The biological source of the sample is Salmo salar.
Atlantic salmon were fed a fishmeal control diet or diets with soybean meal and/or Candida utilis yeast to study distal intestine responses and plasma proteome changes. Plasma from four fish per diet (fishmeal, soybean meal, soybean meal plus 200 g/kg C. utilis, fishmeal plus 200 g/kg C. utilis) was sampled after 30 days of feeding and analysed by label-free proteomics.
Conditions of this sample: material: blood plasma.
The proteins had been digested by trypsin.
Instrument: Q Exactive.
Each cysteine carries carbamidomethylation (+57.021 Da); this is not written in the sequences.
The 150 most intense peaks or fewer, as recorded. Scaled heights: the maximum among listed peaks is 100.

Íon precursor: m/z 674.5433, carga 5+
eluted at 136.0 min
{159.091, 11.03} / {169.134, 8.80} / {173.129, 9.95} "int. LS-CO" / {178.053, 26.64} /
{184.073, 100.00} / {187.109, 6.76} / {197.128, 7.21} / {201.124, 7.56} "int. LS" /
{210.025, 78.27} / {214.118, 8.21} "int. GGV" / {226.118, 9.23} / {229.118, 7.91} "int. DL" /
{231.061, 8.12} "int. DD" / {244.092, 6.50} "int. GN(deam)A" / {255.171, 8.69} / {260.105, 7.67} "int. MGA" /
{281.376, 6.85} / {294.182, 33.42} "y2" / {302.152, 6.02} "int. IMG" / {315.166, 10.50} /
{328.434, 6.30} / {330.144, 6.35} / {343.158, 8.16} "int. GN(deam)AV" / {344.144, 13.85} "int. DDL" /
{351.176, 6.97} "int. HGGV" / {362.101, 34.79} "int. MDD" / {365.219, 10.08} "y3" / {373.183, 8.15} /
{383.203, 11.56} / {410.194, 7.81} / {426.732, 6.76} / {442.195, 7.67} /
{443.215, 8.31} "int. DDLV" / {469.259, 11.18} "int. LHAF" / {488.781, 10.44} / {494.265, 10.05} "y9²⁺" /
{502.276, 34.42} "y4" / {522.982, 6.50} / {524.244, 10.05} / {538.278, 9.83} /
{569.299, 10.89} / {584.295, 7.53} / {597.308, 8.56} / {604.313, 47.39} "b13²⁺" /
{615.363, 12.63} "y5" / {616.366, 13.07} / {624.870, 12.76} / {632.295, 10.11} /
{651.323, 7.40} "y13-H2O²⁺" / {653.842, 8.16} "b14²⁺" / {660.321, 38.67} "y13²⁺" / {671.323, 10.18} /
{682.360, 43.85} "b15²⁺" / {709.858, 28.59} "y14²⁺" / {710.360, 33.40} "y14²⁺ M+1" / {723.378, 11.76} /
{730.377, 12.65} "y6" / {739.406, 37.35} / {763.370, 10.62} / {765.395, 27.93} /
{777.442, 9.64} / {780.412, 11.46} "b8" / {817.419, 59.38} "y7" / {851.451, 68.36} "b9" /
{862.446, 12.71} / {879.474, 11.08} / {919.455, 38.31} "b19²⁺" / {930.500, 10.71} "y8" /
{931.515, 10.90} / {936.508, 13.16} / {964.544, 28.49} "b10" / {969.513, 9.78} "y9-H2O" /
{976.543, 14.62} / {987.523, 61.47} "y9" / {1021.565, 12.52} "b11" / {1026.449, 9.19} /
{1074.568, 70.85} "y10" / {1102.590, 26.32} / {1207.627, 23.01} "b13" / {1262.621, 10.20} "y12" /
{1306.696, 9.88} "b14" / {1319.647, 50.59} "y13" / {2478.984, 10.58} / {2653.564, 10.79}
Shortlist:
#1 KHGGVIMGAIGN(deam)AVGLMDDLVGGMSGLSDLHAFK | probable, 95%
Mods: deamidation on N12
Theoretical neutral mass: 3367.6727 Da
Error: +2.2 ppm
Intensity explained: 59%
Cleavages seen: 20 of 33
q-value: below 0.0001
Organism: Salmo salar
Stretches of unproven order: K1-G8, N12-A13, L16-D19, G23-M24, F33-K34